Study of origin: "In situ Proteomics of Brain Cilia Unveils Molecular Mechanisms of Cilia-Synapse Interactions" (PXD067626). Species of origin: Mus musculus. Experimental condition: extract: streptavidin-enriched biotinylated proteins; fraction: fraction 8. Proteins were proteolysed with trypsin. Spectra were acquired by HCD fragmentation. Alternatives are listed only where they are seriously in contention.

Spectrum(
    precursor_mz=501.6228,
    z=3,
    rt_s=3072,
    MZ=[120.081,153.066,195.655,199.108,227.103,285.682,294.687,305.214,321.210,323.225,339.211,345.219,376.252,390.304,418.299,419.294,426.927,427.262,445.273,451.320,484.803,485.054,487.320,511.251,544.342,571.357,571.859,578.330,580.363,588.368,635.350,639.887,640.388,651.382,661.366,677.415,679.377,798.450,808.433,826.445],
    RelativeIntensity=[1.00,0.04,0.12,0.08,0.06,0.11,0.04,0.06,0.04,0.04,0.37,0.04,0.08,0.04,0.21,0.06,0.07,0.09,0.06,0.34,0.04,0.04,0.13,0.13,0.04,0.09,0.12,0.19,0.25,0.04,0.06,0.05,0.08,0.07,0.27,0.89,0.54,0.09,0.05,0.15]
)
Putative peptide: (tmtpro)-IC(cam)TFPEK(tmtpro)
Match confidence: secure
Alternatives: none in contention
Theoretical neutral mass: 1501.8460 Da | Precursor mass error: +0.4 ppm | Matched intensity: 74% | Bond coverage: 6 of 6 | Source protein: Protein FAM91A1 (Fam91a1, Q3UVG3) | Position in protein: 184-190 | Residues whose order the peaks leave open: none
Fragment assignments: 120.08 [imm(F)], 199.11 [int. PE-CO], 227.10 [int. PE], 305.21 [intact tag], 339.21 [y3 2+], 390.30 [a1], 418.30 [b1], 451.32 [y1], 578.33 [b2], 580.36 [y2], 651.38 [a3], 661.37 [b3-H2O], 677.42 [y3], 679.38 [b3], 798.45 [a4], 808.43 [b4-H2O], 826.45 [b4]